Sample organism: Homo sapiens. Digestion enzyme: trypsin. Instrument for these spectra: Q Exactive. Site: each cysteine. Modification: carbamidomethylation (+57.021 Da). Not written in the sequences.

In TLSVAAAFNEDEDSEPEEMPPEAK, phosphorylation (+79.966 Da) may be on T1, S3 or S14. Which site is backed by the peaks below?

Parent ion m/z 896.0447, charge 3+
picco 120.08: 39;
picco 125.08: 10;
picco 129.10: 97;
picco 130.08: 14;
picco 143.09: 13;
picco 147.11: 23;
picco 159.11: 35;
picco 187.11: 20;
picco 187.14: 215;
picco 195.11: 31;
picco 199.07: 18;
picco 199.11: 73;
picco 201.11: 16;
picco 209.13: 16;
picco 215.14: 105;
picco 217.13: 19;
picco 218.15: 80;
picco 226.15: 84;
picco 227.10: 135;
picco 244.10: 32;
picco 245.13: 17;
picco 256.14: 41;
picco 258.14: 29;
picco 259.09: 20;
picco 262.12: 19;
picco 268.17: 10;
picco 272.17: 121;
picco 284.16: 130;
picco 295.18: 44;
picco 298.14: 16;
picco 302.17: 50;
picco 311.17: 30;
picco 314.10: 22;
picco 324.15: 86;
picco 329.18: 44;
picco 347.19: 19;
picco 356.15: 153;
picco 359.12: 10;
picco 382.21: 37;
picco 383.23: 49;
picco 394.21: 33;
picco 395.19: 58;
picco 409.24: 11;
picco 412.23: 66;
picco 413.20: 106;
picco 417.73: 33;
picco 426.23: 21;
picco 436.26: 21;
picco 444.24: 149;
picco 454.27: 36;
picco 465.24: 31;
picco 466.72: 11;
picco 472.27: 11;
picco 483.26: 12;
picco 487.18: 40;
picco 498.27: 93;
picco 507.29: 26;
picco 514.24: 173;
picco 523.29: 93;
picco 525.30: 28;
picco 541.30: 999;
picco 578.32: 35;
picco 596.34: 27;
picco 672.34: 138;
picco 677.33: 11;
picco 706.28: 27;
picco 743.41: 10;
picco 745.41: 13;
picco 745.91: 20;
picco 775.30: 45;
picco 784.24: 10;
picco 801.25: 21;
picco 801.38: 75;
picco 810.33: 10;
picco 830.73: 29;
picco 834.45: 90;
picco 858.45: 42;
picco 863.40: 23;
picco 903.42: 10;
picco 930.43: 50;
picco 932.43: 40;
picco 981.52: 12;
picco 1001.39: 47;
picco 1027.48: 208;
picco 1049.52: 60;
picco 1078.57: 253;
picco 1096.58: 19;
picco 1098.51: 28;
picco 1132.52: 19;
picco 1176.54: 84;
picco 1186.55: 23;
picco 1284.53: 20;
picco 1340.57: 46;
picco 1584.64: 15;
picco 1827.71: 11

A modification at S14 accounts for b3 at 302.17 and b5 at 472.27, whereas one at S3 does not. For b2 at 215.14, b3 at 302.17 and b5 at 472.27, S14 gives a match and placement on T1 gives none. Result: site S14, TLSVAAAFNEDEDS[+79.9663]EPEEMPPEAK.

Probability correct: 0.99
Marked peaks:
* 541.30 = y5
* 187.14 = a2
* 1027.48 = y9
* 514.24 = y9++
* 356.15 = internal EPE
* 444.24 = y4
* 672.34 = y6
* 227.10 = internal EP
* 284.16 = b3-H2O
* 215.14 = b2
* 129.10 = y1-H2O
* 523.29 = y5-H2O
* 324.15 = internal PPE
* 218.15 = y2
* 801.38 = y7
* 199.11 = internal EP-CO
* 395.19 = internal PPEA
* 302.17 = b3
* 930.43 = y8
* 383.23 = b4-H2O
* 1340.57 = y12-H3PO4
* 329.18 = y3-H2O
* 487.18 = internal PEEM
* 120.08 = immonium F
* 454.27 = b5-H2O
* 159.11 = internal SV-CO
* 195.11 = internal PP
* 258.14 = internal SVA
* 525.30 = b6-H2O
* 596.34 = b7-H2O
* 147.11 = y1
* 426.23 = y4-H2O
* 1284.53 = y23-NH3++
* 187.11 = internal SV
* 259.09 = internal EE
* 262.12 = internal FN
* 347.19 = y3
* 298.14 = internal PEA
* 1584.64 = y14-H3PO4
* 1827.71 = y16-H3PO4
* 472.27 = b5
* 743.41 = b8-H2O
* 359.12 = internal NED